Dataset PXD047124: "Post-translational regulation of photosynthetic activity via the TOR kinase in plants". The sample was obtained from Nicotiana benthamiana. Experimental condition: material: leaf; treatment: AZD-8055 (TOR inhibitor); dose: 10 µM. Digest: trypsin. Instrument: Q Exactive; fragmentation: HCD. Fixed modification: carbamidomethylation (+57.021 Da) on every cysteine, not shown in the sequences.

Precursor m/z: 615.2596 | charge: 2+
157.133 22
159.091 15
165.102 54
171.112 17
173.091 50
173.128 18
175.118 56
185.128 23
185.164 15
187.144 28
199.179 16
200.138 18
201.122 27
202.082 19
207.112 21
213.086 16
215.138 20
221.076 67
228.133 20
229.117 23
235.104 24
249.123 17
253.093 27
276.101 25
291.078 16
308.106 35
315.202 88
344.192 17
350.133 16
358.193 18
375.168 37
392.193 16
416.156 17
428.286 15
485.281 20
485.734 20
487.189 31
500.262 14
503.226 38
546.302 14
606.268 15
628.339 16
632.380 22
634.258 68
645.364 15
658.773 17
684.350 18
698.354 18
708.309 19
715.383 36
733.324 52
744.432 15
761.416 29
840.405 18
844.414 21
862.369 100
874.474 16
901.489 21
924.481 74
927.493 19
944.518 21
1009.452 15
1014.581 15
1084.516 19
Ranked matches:
#1 HDYAFVEFSD, probability 0.99
Mods: none; Formula: C57H72N12O19; Calculated mass: 1228.5037 Da; Error: +0.8 ppm; Explained intensity: 24%; Bond coverage: 7 of 9; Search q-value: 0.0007; Precursor neutral mass: 1228.505 Da; Order not shown by the fragments: H1-D2, S9-D10
Assigned peaks:
b7	862.369
b5	634.258
y2	221.076
b6	733.324
b4	487.189
b2	253.093
b3	416.156
y3-H2O	350.133
a5	606.268
b8	1009.452